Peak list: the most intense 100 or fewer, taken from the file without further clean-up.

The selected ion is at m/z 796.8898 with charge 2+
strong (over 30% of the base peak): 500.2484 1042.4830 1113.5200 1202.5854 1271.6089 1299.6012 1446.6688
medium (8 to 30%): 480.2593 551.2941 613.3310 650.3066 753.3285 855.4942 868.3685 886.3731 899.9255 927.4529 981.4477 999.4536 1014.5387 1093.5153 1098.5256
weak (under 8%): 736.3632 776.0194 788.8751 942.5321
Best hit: RVEDIGQEDAWFK
How sure: high, 99%
Runners-up: -
Neutral mass: 1591.765 Da
Residues the ladder does not order: R1-D4, G6-E8
Assigned peaks: y3 at 480.26, b4 at 500.25, y4 at 551.29, b5 at 613.33, b11^2 at 650.31, b8 at 927.45, b9 at 1042.48, b10 at 1113.52, a11 at 1271.61, b11 at 1299.60, b12 at 1446.67
Probably co-isolated: M(+15.99)LHNGTESLVM(+15.99)EASPQELALGK (3+), giving y8 at 855.49, b8 at 886.37, y9 at 942.53, b9 at 999.45, b10 at 1098.53

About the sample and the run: The sample material stems from Arabidopsis thaliana. Proteins were subjected to digestion with trypsin. Acquisition instrument: Q Exactive.